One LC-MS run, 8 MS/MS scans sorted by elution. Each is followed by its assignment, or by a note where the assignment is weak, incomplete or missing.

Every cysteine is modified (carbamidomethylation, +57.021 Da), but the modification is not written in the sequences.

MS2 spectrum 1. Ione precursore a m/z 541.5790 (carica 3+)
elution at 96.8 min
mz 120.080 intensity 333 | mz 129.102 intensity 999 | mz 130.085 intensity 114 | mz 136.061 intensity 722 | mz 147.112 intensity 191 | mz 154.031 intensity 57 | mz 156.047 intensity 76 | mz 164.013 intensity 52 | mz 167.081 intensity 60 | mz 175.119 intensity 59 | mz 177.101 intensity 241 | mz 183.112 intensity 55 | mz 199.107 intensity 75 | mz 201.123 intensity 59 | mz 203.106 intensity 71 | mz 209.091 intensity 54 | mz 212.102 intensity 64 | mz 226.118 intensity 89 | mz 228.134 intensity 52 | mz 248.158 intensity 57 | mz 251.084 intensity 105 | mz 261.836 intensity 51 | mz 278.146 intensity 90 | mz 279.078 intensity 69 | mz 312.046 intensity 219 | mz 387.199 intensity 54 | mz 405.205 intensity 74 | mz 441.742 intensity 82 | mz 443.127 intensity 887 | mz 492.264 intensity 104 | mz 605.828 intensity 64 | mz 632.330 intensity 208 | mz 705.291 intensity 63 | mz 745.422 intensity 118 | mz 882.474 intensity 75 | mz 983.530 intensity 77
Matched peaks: no ion series assigned
Top hit: no peptide assigned

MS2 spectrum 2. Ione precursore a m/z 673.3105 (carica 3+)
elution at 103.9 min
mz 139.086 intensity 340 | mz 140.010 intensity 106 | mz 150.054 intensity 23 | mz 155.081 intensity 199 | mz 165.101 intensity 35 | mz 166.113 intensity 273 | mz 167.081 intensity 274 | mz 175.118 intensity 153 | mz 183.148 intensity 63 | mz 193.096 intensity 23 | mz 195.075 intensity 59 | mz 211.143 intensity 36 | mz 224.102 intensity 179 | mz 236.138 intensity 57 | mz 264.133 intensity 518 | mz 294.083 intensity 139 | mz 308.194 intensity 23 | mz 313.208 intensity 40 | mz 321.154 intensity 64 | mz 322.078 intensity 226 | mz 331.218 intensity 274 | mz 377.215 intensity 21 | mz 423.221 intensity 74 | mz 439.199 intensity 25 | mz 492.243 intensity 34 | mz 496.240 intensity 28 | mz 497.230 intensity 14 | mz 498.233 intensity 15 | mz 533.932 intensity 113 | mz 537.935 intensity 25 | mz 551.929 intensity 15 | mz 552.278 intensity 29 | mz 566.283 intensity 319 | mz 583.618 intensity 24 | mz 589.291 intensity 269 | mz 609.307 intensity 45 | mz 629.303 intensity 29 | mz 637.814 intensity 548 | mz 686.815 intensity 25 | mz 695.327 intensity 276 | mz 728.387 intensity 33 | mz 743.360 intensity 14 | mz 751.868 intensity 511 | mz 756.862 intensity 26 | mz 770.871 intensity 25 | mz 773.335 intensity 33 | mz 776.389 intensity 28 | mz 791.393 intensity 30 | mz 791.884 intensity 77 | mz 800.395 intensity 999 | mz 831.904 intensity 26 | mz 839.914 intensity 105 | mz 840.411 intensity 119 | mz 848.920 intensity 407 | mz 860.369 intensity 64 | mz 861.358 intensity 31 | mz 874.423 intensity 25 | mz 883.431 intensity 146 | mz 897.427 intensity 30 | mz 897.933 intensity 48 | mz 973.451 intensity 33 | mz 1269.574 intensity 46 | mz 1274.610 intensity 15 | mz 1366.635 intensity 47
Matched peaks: no ion series assigned
Top hit: unknown

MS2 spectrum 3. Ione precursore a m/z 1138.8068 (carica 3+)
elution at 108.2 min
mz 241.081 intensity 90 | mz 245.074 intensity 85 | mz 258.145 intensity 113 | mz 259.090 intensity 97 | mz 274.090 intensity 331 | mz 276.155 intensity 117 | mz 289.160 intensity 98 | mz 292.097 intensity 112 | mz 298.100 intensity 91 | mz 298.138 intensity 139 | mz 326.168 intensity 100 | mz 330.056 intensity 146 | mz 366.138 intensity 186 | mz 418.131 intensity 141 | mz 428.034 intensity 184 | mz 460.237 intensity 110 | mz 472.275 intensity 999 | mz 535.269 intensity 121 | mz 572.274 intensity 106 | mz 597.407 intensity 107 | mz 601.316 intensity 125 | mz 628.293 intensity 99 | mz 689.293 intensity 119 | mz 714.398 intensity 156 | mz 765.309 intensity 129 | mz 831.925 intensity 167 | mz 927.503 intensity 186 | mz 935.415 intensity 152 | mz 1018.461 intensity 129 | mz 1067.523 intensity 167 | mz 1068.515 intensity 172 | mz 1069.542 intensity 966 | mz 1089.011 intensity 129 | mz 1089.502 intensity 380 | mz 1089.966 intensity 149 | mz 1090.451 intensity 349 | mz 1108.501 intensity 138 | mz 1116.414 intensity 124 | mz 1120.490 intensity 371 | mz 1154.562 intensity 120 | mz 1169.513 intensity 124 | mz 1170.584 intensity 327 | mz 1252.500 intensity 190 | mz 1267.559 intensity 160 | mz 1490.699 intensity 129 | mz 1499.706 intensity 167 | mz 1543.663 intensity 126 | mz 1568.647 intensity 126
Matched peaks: {"y2-H2O": 258.145, "y2": 276.155, "internal EPV": 326.168, "y4": 472.275, "y9^2": 535.269, "y5": 601.316, "y6": 714.398, "y9": 1069.542, "y10": 1170.584}
Top hit: GSAES[Phospho]PDEGITTTEGEGECEQTPEELEPVEK
P(correct): 0.45
Alternatives: GS[Phospho]AESPDEGITTTEGEGECEQTPEELEPVEK (0.05); other (0.50)
The peaks do not settle the modification site.

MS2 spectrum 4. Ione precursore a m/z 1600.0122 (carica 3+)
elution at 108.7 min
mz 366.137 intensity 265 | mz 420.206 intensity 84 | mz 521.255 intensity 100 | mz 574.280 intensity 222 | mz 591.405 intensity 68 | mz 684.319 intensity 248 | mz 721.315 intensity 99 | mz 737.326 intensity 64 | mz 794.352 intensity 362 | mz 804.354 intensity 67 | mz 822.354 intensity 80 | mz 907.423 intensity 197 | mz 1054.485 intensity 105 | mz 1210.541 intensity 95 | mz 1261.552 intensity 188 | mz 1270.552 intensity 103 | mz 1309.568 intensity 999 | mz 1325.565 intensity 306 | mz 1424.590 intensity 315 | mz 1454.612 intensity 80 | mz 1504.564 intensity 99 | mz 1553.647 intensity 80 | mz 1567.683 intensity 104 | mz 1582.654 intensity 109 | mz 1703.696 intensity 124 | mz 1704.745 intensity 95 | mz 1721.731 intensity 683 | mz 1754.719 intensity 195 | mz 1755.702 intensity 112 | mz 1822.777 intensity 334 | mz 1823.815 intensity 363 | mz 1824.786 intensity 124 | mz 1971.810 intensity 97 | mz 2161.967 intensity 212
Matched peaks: no ion series assigned
Top hit: unassigned

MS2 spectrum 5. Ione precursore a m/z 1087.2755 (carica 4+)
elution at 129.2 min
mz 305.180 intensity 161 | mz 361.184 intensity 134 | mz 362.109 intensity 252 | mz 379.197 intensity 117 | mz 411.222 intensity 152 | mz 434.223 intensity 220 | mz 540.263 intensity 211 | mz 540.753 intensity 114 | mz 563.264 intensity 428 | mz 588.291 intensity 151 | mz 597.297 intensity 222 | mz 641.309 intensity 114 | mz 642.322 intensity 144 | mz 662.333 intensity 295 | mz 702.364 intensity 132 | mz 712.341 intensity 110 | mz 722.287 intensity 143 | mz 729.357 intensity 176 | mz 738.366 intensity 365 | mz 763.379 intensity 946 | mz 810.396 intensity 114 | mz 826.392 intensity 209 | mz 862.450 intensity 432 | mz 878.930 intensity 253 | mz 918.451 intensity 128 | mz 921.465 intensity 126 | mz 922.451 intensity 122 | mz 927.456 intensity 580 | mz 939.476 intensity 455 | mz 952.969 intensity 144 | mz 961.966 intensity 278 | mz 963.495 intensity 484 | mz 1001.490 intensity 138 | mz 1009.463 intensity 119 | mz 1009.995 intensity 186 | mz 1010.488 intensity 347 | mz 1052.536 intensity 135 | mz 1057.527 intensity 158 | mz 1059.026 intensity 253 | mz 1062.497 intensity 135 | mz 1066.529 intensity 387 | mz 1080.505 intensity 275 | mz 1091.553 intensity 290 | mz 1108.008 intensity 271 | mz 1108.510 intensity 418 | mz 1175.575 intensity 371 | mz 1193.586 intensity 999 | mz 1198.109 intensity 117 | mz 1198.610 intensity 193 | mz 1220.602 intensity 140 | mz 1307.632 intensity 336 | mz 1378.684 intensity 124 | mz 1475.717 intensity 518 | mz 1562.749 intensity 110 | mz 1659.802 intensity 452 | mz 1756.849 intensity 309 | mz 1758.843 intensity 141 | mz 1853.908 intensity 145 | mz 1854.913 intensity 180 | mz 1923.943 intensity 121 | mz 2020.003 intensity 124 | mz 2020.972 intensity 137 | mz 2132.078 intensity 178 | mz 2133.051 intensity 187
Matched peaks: no ion series assigned
Top hit: no reliable match

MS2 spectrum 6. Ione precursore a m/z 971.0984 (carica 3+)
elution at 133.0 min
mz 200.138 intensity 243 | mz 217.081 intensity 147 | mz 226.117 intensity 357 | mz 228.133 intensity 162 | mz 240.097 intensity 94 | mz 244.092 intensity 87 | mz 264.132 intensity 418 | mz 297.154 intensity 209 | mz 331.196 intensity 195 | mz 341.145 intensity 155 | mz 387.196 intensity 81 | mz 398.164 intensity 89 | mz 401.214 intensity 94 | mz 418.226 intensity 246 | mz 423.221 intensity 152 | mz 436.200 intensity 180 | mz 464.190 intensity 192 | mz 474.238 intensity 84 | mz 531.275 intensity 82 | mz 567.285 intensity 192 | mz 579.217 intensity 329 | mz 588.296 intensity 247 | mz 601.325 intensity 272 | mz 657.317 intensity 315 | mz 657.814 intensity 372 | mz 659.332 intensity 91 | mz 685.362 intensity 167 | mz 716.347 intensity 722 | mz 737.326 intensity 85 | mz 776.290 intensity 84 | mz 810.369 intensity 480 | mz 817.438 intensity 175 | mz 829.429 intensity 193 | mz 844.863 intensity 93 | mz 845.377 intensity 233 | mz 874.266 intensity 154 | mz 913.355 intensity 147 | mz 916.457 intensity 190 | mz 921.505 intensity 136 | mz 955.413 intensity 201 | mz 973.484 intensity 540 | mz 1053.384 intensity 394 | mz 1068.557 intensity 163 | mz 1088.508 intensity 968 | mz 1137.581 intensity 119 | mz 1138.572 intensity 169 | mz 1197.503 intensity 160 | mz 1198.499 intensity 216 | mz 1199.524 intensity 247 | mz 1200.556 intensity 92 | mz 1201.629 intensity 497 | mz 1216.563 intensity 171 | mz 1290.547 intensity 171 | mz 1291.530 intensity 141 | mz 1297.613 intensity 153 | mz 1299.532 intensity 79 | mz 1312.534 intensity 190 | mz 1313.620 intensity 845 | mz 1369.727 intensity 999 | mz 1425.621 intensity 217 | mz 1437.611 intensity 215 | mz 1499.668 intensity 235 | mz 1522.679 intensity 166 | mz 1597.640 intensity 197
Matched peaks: {"y3": 331.196, "y4": 418.226, "b4-H3PO4": 464.190, "b5-H3PO4": 579.217, "y13^2": 601.325, "y15^2": 685.362, "y9": 817.438, "b7-H3PO4": 874.266, "y13": 1201.629, "y15": 1369.727}
Top hit: [Gln->pyro-Glu]-QPS[Phospho]WDQS[Phospho]PVSSTVPAPSSLSAAAVSPSK
P(correct): 0.75
Alternatives: other (0.25)
Probably mixed in: DSSPPGPRPT[Phospho]AFFCPQDGSLGAGGPAMR, charge 3, m/z 970.76; its peaks: y8 716.347, y9 829.429, y10 916.457, y11 973.484, y12 1088.508, y13 1216.563, b12 1290.547, y14 1313.620, b13 1437.611, b14 1597.640

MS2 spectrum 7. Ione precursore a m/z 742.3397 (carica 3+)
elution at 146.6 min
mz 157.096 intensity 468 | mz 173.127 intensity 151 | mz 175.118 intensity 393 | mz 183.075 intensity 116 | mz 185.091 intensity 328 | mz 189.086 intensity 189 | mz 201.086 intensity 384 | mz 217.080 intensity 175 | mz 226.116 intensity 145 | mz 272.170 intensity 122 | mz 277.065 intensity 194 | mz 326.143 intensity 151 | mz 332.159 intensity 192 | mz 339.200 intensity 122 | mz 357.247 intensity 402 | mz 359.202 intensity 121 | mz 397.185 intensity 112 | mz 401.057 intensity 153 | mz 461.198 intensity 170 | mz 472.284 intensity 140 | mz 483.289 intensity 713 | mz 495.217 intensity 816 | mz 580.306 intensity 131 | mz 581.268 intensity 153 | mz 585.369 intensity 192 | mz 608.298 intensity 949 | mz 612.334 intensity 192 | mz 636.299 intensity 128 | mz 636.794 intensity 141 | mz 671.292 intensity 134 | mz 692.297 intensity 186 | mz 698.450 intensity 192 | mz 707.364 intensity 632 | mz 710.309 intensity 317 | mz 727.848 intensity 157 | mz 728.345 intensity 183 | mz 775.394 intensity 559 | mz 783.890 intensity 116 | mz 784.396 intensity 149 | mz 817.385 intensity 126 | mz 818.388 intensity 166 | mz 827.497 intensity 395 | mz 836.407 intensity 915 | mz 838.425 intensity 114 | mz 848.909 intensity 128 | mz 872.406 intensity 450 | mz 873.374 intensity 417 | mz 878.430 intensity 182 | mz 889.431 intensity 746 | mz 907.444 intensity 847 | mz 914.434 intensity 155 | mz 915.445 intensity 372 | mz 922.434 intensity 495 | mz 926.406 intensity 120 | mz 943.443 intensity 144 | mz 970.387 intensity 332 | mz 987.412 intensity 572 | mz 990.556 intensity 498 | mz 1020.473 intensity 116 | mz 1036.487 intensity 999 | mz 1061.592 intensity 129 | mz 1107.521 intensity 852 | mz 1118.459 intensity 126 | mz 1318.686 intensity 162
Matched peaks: no ion series assigned
Top hit: unidentified

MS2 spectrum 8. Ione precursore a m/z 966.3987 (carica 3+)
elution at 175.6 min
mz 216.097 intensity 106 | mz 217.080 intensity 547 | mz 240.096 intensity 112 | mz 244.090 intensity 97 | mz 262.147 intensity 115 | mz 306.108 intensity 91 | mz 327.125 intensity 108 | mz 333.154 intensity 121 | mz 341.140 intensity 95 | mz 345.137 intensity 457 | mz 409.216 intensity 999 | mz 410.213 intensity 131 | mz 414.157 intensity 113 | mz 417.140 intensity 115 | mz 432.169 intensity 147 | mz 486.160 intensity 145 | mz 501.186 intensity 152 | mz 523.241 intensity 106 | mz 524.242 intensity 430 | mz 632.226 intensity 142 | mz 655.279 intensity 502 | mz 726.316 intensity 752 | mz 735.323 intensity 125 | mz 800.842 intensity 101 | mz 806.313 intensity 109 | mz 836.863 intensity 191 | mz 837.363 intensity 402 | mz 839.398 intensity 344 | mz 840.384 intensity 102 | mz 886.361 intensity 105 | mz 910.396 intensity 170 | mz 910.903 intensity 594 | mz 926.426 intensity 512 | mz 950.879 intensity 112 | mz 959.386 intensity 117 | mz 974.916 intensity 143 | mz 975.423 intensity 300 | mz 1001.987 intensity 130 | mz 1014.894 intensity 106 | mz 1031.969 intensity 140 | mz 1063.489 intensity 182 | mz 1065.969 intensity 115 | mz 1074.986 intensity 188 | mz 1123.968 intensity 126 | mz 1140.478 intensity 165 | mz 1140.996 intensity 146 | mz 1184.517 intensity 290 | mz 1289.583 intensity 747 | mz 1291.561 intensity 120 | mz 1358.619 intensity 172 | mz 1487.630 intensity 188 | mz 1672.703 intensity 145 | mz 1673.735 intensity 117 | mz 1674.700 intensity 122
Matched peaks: no ion series assigned
Top hit: unknown

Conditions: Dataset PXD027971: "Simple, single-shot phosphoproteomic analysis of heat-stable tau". The study's record names Macaca mulatta and Rattus norvegicus. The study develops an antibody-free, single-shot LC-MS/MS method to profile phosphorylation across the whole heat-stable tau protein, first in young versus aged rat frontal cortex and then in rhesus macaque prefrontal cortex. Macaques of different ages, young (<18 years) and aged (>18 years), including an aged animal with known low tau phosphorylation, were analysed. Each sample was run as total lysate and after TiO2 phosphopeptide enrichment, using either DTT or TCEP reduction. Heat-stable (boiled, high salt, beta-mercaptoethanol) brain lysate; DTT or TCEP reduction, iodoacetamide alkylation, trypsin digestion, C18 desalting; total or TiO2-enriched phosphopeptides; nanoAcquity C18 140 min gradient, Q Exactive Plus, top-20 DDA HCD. Recorded for this sample: material: dorsolateral prefrontal cortex; time: 15.5 years of age; age group: young; extract: heat-stable fraction, TiO2 phosphopeptide enrichment. Proteolytic enzyme: trypsin.